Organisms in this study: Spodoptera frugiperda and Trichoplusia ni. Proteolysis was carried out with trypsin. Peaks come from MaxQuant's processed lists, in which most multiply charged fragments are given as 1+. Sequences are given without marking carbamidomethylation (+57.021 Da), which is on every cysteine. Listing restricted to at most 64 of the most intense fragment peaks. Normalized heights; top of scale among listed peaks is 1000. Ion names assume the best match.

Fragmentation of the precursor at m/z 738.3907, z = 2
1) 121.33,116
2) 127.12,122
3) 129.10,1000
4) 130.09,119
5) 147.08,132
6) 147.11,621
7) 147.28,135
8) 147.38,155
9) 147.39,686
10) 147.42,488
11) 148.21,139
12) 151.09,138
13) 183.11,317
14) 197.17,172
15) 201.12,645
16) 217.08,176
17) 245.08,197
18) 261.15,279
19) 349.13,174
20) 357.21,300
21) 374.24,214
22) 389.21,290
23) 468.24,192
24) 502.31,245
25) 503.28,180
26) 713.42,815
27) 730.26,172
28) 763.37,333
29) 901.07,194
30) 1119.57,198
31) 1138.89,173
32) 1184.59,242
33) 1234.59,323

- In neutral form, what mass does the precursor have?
  Take the m/z, subtract 1.00728, multiply what remains by 2, and you get 1474.767 Da.

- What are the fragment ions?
  147.11	y1+ +K
374.24	y3+ +QV
503.28	y4+ +E
713.42	y6+ +PI
1119.57	y9+ +NYE
1234.59	y10+ +D
357.21	b3+ +KLD
763.37	b6+ +NYE
129.10	y1-H2O+
130.09	y1-NH3+

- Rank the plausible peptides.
  - KLDNYEPIEQVK (prob. 99%)

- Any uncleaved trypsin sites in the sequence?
  1: after K1.